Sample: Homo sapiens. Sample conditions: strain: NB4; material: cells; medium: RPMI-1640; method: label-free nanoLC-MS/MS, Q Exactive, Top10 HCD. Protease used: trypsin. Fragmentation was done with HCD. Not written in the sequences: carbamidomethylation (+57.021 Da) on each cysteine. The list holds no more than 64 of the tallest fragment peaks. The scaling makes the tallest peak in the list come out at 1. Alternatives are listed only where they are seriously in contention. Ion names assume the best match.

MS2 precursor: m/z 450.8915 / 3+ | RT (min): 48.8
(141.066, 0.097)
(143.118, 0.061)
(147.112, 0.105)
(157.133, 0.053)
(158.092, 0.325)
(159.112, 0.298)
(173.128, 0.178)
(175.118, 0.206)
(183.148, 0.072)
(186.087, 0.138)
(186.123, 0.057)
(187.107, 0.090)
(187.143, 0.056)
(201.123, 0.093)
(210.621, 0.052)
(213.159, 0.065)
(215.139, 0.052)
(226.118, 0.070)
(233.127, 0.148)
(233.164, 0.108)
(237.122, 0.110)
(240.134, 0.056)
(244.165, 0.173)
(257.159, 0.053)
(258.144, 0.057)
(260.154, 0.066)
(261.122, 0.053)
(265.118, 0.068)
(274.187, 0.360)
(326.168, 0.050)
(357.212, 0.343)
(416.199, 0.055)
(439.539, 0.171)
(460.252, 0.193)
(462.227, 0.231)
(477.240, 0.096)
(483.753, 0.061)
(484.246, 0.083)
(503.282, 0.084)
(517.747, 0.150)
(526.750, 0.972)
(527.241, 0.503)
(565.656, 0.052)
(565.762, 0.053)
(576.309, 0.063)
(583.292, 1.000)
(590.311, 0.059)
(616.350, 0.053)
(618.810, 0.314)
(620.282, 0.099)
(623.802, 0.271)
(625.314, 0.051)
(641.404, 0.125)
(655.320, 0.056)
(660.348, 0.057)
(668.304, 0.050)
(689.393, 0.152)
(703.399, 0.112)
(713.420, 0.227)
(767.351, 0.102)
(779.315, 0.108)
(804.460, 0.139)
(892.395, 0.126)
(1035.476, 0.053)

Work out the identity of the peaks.
m/z 175.118: y1
m/z 274.187: y2
m/z 460.252: y4
m/z 620.282: y5
m/z 767.351: y6
m/z 462.227: y7²⁺
m/z 526.750: y8²⁺
m/z 583.292: y9²⁺
m/z 618.810: y10²⁺
m/z 186.087: b2
m/z 257.159: y2-NH3
m/z 517.747: y8-H2O²⁺
m/z 158.092: a2

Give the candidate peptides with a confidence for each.
NAIERFCGEVR, 0.99